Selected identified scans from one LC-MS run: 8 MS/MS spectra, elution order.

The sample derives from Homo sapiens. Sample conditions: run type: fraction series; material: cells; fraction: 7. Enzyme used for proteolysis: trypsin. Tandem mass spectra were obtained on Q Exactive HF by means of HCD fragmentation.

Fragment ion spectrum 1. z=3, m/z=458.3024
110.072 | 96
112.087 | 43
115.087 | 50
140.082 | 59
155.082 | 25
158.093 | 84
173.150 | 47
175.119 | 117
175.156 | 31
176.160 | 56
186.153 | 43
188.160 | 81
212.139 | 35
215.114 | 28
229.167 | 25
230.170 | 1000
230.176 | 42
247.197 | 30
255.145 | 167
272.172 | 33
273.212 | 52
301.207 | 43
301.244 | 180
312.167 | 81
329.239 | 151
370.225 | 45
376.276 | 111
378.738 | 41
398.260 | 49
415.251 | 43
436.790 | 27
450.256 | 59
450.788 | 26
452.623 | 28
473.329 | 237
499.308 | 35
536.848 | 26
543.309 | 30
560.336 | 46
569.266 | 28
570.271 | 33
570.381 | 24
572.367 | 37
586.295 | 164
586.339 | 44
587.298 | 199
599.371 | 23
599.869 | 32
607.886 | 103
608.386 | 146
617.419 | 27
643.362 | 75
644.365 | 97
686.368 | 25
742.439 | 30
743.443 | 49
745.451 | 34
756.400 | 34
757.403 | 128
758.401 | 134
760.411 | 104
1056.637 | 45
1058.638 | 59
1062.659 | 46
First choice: [+229.1629]-ANAGK[+229.1629]PK[+229.1629]
Reliability: 90%
Next best: nothing close
Ions assigned:
110.072 | 96 ?
112.087 | 43 ?
115.087 | 50 ?
140.082 | 59 ?
155.082 | 25 ?
158.093 | 84 ?
173.150 | 47 ?
175.119 | 117 ?
175.156 | 31 ?
176.160 | 56 ?
186.153 | 43 ?
188.160 | 81 ?
212.139 | 35 ?
215.114 | 28 ?
229.167 | 25 ?
230.170 | 1000 cleaved tag
230.176 | 42 ?
247.197 | 30 ?
255.145 | 167 ?
272.172 | 33 ?
273.212 | 52 a1
301.207 | 43 b1
301.244 | 180 ?
312.167 | 81 ?
329.239 | 151 ?
370.225 | 45 ?
376.276 | 111 y1
378.738 | 41 ?
398.260 | 49 ?
415.251 | 43 b2
436.790 | 27 ?
450.256 | 59 ?
450.788 | 26 b5^2
452.623 | 28 parent-17^3
473.329 | 237 y2
499.308 | 35 ?
536.848 | 26 y6^2
543.309 | 30 b4
560.336 | 46 ?
569.266 | 28 ?
570.271 | 33 ?
570.381 | 24 ?
572.367 | 37 ?
586.295 | 164 ?
586.339 | 44 ?
587.298 | 199 ?
599.371 | 23 ?
599.869 | 32 ?
607.886 | 103 ?
608.386 | 146 ?
617.419 | 27 ?
643.362 | 75 ?
644.365 | 97 ?
686.368 | 25 ?
742.439 | 30 ?
743.443 | 49 ?
745.451 | 34 ?
756.400 | 34 ?
757.403 | 128 ?
758.401 | 134 ?
760.411 | 104 ?
1056.637 | 45 ?
1058.638 | 59 ?
1062.659 | 46 ?

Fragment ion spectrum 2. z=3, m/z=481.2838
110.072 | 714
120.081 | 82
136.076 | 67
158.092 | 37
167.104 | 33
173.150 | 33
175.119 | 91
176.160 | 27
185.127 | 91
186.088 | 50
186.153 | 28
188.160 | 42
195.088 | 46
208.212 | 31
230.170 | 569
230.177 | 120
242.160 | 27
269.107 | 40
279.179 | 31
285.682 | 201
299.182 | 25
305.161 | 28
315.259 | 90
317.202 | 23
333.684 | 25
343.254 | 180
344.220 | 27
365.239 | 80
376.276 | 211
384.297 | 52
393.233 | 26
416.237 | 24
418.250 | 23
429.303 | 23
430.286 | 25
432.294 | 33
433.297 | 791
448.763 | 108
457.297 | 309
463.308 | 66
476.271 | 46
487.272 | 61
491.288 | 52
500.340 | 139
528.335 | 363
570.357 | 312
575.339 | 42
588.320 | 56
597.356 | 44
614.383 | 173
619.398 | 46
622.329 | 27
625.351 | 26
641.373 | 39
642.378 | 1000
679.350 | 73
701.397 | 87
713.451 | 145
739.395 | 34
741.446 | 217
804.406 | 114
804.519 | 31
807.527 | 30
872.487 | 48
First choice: [+229.1629]-LNANVMHGK[+229.1629]
Reliability: 99%
Next best: nothing close
Ions assigned:
110.072 | 714 imm(H)
120.081 | 82 ?
136.076 | 67 ?
158.092 | 37 int(NA-28)
167.104 | 33 ?
173.150 | 33 ?
175.119 | 91 ?
176.160 | 27 ?
185.127 | 91 ?
186.088 | 50 int(NA)
186.153 | 28 ?
188.160 | 42 ?
195.088 | 46 int(HG)
208.212 | 31 ?
230.170 | 569 cleaved tag
230.177 | 120 ?
242.160 | 27 ?
269.107 | 40 int(MH)
279.179 | 31 ?
285.682 | 201 y3^2
299.182 | 25 ?
305.161 | 28 ?
315.259 | 90 a1
317.202 | 23 ?
333.684 | 25 ?
343.254 | 180 b1
344.220 | 27 ?
365.239 | 80 ?
376.276 | 211 y1
384.297 | 52 ?
393.233 | 26 ?
416.237 | 24 ?
418.250 | 23 ?
429.303 | 23 a2
430.286 | 25 ?
432.294 | 33 ?
433.297 | 791 y2
448.763 | 108 ?
457.297 | 309 b2
463.308 | 66 ?
476.271 | 46 ?
487.272 | 61 ?
491.288 | 52 ?
500.340 | 139 a3
528.335 | 363 b3
570.357 | 312 y3
575.339 | 42 ?
588.320 | 56 ?
597.356 | 44 ?
614.383 | 173 a4
619.398 | 46 ?
622.329 | 27 ?
625.351 | 26 b4-17
641.373 | 39 ?
642.378 | 1000 b4
679.350 | 73 ?
701.397 | 87 y4
713.451 | 145 a5
739.395 | 34 ?
741.446 | 217 b5
804.406 | 114 ?
804.519 | 31 ?
807.527 | 30 ?
872.487 | 48 b6

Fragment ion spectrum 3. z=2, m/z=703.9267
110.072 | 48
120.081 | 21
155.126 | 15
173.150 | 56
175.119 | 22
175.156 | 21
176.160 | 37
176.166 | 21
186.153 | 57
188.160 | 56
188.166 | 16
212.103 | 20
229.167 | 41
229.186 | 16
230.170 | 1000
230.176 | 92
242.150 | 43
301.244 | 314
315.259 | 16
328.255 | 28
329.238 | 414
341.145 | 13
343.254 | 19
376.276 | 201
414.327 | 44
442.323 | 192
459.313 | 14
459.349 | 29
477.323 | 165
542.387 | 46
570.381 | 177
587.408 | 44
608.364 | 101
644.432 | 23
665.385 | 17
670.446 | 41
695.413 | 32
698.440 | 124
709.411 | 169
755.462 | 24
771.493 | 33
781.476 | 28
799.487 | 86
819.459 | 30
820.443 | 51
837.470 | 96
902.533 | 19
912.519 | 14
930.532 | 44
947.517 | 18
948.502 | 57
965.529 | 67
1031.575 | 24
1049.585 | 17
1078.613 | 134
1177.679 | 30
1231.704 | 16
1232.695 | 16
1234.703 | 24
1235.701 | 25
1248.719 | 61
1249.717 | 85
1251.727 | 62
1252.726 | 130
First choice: [+229.1629]-VLQQTMTK[+229.1629]
Reliability: 99%
Next best: nothing close
Ions assigned:
110.072 | 48 ?
120.081 | 21 ?
155.126 | 15 ?
173.150 | 56 ?
175.119 | 22 ?
175.156 | 21 ?
176.160 | 37 ?
176.166 | 21 ?
186.153 | 57 ?
188.160 | 56 ?
188.166 | 16 ?
212.103 | 20 ?
229.167 | 41 ?
229.186 | 16 ?
230.170 | 1000 cleaved tag
230.176 | 92 ?
242.150 | 43 int(LQ)
301.244 | 314 a1
315.259 | 16 ?
328.255 | 28 ?
329.238 | 414 b1
341.145 | 13 ?
343.254 | 19 ?
376.276 | 201 y1
414.327 | 44 a2
442.323 | 192 b2
459.313 | 14 y2-18
459.349 | 29 ?
477.323 | 165 y2
542.387 | 46 a3
570.381 | 177 b3
587.408 | 44 ?
608.364 | 101 y3
644.432 | 23 ?
665.385 | 17 ?
670.446 | 41 a4
695.413 | 32 parent-17^2
698.440 | 124 b4
709.411 | 169 y4
755.462 | 24 ?
771.493 | 33 a5
781.476 | 28 b5-18
799.487 | 86 b5
819.459 | 30 y5-18
820.443 | 51 y5-17
837.470 | 96 y5
902.533 | 19 a6
912.519 | 14 b6-18
930.532 | 44 b6
947.517 | 18 y6-18
948.502 | 57 y6-17
965.529 | 67 y6
1031.575 | 24 b7
1049.585 | 17 ?
1078.613 | 134 y7
1177.679 | 30 ?
1231.704 | 16 ?
1232.695 | 16 ?
1234.703 | 24 ?
1235.701 | 25 ?
1248.719 | 61 ?
1249.717 | 85 ?
1251.727 | 62 ?
1252.726 | 130 ?

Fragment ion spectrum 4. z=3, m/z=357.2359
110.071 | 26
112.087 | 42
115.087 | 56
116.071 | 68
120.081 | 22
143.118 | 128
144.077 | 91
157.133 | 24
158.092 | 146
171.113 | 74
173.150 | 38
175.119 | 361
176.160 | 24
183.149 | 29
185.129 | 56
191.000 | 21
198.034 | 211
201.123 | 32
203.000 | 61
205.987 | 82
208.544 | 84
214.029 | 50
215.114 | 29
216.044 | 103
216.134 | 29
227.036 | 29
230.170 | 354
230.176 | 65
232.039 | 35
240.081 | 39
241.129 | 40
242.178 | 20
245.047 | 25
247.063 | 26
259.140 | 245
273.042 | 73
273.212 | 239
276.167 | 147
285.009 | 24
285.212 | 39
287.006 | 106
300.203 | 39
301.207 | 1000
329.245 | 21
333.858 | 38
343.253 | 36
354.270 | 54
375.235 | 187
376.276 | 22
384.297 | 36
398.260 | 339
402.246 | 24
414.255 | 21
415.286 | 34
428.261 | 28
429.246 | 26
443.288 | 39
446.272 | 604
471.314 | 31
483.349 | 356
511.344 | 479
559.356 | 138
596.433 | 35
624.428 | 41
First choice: [+229.1629]-APIIAVTR
Reliability: 99%
Next best: nothing close
Ions assigned:
110.071 | 26 ?
112.087 | 42 imm(R-17)
115.087 | 56 ?
116.071 | 68 ?
120.081 | 22 ?
143.118 | 128 int(AV-28)
144.077 | 91 ?
157.133 | 24 int(IA-28)
158.092 | 146 y1-17
171.113 | 74 int(AV)
173.150 | 38 ?
175.119 | 361 y1
176.160 | 24 ?
183.149 | 29 ?
185.129 | 56 int(IA)
191.000 | 21 ?
198.034 | 211 ?
201.123 | 32 int(VT)
203.000 | 61 ?
205.987 | 82 ?
208.544 | 84 ?
214.029 | 50 ?
215.114 | 29 ?
216.044 | 103 ?
216.134 | 29 ?
227.036 | 29 ?
230.170 | 354 cleaved tag
230.176 | 65 ?
232.039 | 35 ?
240.081 | 39 ?
241.129 | 40 ?
242.178 | 20 ?
245.047 | 25 ?
247.063 | 26 ?
259.140 | 245 y2-17
273.042 | 73 ?
273.212 | 239 a1
276.167 | 147 y2
285.009 | 24 ?
285.212 | 39 ?
287.006 | 106 ?
300.203 | 39 ?
301.207 | 1000 b1
329.245 | 21 ?
333.858 | 38 ?
343.253 | 36 ?
354.270 | 54 ?
375.235 | 187 y3
376.276 | 22 ?
384.297 | 36 ?
398.260 | 339 b2
402.246 | 24 ?
414.255 | 21 ?
415.286 | 34 ?
428.261 | 28 y4-18
429.246 | 26 y4-17
443.288 | 39 ?
446.272 | 604 y4
471.314 | 31 ?
483.349 | 356 a3
511.344 | 479 b3
559.356 | 138 y5
596.433 | 35 a4
624.428 | 41 b4

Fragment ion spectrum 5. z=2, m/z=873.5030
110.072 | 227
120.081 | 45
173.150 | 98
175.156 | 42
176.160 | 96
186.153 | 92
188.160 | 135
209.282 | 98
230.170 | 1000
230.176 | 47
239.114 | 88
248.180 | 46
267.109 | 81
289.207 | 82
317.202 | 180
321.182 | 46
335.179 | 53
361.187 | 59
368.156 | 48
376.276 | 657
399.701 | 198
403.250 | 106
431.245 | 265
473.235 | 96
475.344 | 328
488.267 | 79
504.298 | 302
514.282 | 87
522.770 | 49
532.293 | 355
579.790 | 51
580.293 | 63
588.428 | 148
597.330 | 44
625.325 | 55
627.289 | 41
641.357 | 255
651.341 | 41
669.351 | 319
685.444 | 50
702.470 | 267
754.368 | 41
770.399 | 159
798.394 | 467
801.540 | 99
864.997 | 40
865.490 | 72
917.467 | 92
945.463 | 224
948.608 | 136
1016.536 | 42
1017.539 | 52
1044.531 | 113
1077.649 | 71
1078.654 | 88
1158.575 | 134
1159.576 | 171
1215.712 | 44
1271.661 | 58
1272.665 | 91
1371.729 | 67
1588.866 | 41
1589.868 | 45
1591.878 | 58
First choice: [+229.1629]-SNTHEFVNLVK[+229.1629]
Reliability: 99%
Next best: nothing close
Ions assigned:
110.072 | 227 imm(H)
120.081 | 45 imm(F)
173.150 | 98 ?
175.156 | 42 ?
176.160 | 96 ?
186.153 | 92 ?
188.160 | 135 ?
209.282 | 98 ?
230.170 | 1000 cleaved tag
230.176 | 47 ?
239.114 | 88 int(TH)
248.180 | 46 ?
267.109 | 81 int(HE)
289.207 | 82 a1
317.202 | 180 b1
321.182 | 46 ?
335.179 | 53 ?
361.187 | 59 int(FVN)
368.156 | 48 int(THE)
376.276 | 657 y1
399.701 | 198 b5^2
403.250 | 106 a2
431.245 | 265 b2
473.235 | 96 b6^2
475.344 | 328 y2
488.267 | 79 ?
504.298 | 302 a3
514.282 | 87 b3-18
522.770 | 49 b7^2
532.293 | 355 b3
579.790 | 51 b8^2
580.293 | 63 b8^2 M+1
588.428 | 148 y3
597.330 | 44 ?
625.325 | 55 ?
627.289 | 41 ?
641.357 | 255 a4
651.341 | 41 b4-18
669.351 | 319 b4
685.444 | 50 y4-17
702.470 | 267 y4
754.368 | 41 ?
770.399 | 159 a5
798.394 | 467 b5
801.540 | 99 y5
864.997 | 40 ?
865.490 | 72 ?
917.467 | 92 a6
945.463 | 224 b6
948.608 | 136 y6
1016.536 | 42 a7
1017.539 | 52 a7 M+1
1044.531 | 113 b7
1077.649 | 71 y7
1078.654 | 88 y7 M+1
1158.575 | 134 b8
1159.576 | 171 b8 M+1
1215.712 | 44 ?
1271.661 | 58 b9
1272.665 | 91 ?
1371.729 | 67 ?
1588.866 | 41 ?
1589.868 | 45 ?
1591.878 | 58 ?

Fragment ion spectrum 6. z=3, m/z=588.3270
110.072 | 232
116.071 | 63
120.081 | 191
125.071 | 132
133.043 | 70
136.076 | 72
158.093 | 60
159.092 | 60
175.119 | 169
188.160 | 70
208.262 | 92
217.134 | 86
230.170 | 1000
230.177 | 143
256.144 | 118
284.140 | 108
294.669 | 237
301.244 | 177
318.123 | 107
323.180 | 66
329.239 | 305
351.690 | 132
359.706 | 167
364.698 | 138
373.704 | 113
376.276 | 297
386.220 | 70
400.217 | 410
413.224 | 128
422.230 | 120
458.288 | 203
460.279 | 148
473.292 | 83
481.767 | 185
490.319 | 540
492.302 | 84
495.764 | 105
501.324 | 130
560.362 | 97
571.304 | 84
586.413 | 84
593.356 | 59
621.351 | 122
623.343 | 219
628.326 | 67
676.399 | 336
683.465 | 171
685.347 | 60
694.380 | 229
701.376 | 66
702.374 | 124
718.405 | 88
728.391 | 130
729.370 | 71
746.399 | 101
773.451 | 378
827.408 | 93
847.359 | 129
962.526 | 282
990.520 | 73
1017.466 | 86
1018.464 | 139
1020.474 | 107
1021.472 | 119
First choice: [+229.1629]-RSDGTPFPWNK[+229.1629]
Reliability: 99%
Next best: nothing close
Ions assigned:
110.072 | 232 ?
116.071 | 63 ?
120.081 | 191 imm(F)
125.071 | 132 ?
133.043 | 70 ?
136.076 | 72 ?
158.093 | 60 ?
159.092 | 60 imm(W)
175.119 | 169 ?
188.160 | 70 ?
208.262 | 92 ?
217.134 | 86 ?
230.170 | 1000 cleaved tag
230.177 | 143 ?
256.144 | 118 ?
284.140 | 108 ?
294.669 | 237 b3^2
301.244 | 177 ?
318.123 | 107 ?
323.180 | 66 b4^2
329.239 | 305 ?
351.690 | 132 ?
359.706 | 167 ?
364.698 | 138 b5-18^2
373.704 | 113 b5^2
376.276 | 297 y1
386.220 | 70 ?
400.217 | 410 ?
413.224 | 128 b6-18^2
422.230 | 120 b6^2
458.288 | 203 ?
460.279 | 148 ?
473.292 | 83 y2-17
481.767 | 185 ?
490.319 | 540 y2
492.302 | 84 ?
495.764 | 105 b7^2
501.324 | 130 ?
560.362 | 97 ?
571.304 | 84 b3-17
586.413 | 84 ?
593.356 | 59 ?
621.351 | 122 ?
623.343 | 219 ?
628.326 | 67 b4-17
676.399 | 336 y3
683.465 | 171 ?
685.347 | 60 b10-18^2
694.380 | 229 ?
701.376 | 66 ?
702.374 | 124 ?
718.405 | 88 a5
728.391 | 130 b5-18
729.370 | 71 b5-17
746.399 | 101 b5
773.451 | 378 y4
827.408 | 93 ?
847.359 | 129 ?
962.526 | 282 a7
990.520 | 73 b7
1017.466 | 86 ?
1018.464 | 139 ?
1020.474 | 107 ?
1021.472 | 119 ?

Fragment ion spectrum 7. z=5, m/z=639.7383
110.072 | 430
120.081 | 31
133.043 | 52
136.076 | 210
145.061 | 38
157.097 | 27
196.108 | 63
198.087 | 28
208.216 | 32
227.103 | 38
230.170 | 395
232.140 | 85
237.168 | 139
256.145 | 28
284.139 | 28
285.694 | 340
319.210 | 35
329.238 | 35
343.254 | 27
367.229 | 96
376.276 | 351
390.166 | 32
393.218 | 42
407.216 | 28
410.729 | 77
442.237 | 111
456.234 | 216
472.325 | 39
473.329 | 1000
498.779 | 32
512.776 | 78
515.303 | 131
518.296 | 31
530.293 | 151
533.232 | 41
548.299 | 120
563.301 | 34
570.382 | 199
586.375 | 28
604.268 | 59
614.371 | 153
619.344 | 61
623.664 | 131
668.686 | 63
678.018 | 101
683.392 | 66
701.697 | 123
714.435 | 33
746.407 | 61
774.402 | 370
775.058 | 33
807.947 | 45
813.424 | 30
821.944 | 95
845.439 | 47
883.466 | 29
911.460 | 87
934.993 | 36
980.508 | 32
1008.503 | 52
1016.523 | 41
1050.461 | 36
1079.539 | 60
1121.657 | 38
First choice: [+229.1629]-VGEVC[+57.0215]HITC[+57.0215]K[+229.1629]PEYAYGSAGSPPK[+229.1629]
Reliability: 99%
Next best: nothing close
Ions assigned:
110.072 | 430 imm(H)
120.081 | 31 ?
133.043 | 52 imm(C(cam))
136.076 | 210 imm(Y)
145.061 | 38 int(GS)
157.097 | 27 ?
196.108 | 63 ?
198.087 | 28 ?
208.216 | 32 ?
227.103 | 38 int(PE)
230.170 | 395 cleaved tag
232.140 | 85 ?
237.168 | 139 y2^2
256.145 | 28 ?
284.139 | 28 ?
285.694 | 340 y3^2
319.210 | 35 ?
329.238 | 35 b1
343.254 | 27 ?
367.229 | 96 ?
376.276 | 351 y1
390.166 | 32 int(PEY)
393.218 | 42 ?
407.216 | 28 ?
410.729 | 77 ?
442.237 | 111 ?
456.234 | 216 b6^2
472.325 | 39 ?
473.329 | 1000 y2
498.779 | 32 ?
512.776 | 78 b7^2
515.303 | 131 b3
518.296 | 31 int(C[+57.0215]K[+229.1629])
530.293 | 151 ?
533.232 | 41 ?
548.299 | 120 b10^3
563.301 | 34 b8^2
570.382 | 199 y3
586.375 | 28 a4
604.268 | 59 ?
614.371 | 153 b4
619.344 | 61 int(TC[+57.0215]K[+229.1629])
623.664 | 131 b12^3
668.686 | 63 ?
678.018 | 101 b13^3
683.392 | 66 ?
701.697 | 123 b14^3
714.435 | 33 y5
746.407 | 61 a5
774.402 | 370 b5
775.058 | 33 b16^3
807.947 | 45 ?
813.424 | 30 b10-17^2
821.944 | 95 b10^2
845.439 | 47 ?
883.466 | 29 a6
911.460 | 87 b6
934.993 | 36 b12^2
980.508 | 32 ?
1008.503 | 52 ?
1016.523 | 41 b13^2
1050.461 | 36 ?
1079.539 | 60 ?
1121.657 | 38 ?

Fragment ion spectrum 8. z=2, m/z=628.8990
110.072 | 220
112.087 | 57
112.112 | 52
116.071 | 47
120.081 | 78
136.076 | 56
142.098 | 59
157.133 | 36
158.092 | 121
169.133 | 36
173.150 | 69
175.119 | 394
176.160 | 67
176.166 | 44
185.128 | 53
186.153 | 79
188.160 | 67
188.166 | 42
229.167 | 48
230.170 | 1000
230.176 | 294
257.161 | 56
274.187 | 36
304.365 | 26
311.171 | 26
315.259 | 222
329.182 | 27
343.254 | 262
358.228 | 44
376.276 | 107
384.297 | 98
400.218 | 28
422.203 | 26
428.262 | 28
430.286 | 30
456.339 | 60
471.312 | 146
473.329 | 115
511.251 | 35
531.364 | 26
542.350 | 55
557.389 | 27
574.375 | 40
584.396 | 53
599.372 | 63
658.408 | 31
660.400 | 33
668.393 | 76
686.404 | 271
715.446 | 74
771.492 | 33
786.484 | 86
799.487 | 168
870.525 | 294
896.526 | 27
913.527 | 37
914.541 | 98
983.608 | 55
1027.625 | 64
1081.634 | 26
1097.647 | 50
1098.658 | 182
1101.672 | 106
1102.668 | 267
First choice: [+229.1629]-LQAGSIAIVR
Reliability: 99%
Next best: nothing close
Ions assigned:
110.072 | 220 ?
112.087 | 57 imm(R-17)
112.112 | 52 ?
116.071 | 47 ?
120.081 | 78 ?
136.076 | 56 ?
142.098 | 59 ?
157.133 | 36 ?
158.092 | 121 y1-17
169.133 | 36 ?
173.150 | 69 ?
175.119 | 394 y1
176.160 | 67 ?
176.166 | 44 ?
185.128 | 53 ?
186.153 | 79 ?
188.160 | 67 ?
188.166 | 42 ?
229.167 | 48 ?
230.170 | 1000 cleaved tag
230.176 | 294 ?
257.161 | 56 y2-17
274.187 | 36 y2
304.365 | 26 ?
311.171 | 26 ?
315.259 | 222 a1
329.182 | 27 int(AGSI)
343.254 | 262 b1
358.228 | 44 y7^2
376.276 | 107 ?
384.297 | 98 ?
400.218 | 28 ?
422.203 | 26 ?
428.262 | 28 ?
430.286 | 30 ?
456.339 | 60 ?
471.312 | 146 b2
473.329 | 115 ?
511.251 | 35 ?
531.364 | 26 ?
542.350 | 55 b3
557.389 | 27 ?
574.375 | 40 ?
584.396 | 53 ?
599.372 | 63 b4
658.408 | 31 a5
660.400 | 33 ?
668.393 | 76 b5-18
686.404 | 271 b5
715.446 | 74 y7
771.492 | 33 a6
786.484 | 86 y8
799.487 | 168 b6
870.525 | 294 b7
896.526 | 27 y9-18
913.527 | 37 ?
914.541 | 98 y9
983.608 | 55 b8
1027.625 | 64 ?
1081.634 | 26 ?
1097.647 | 50 ?
1098.658 | 182 ?
1101.672 | 106 ?
1102.668 | 267 ?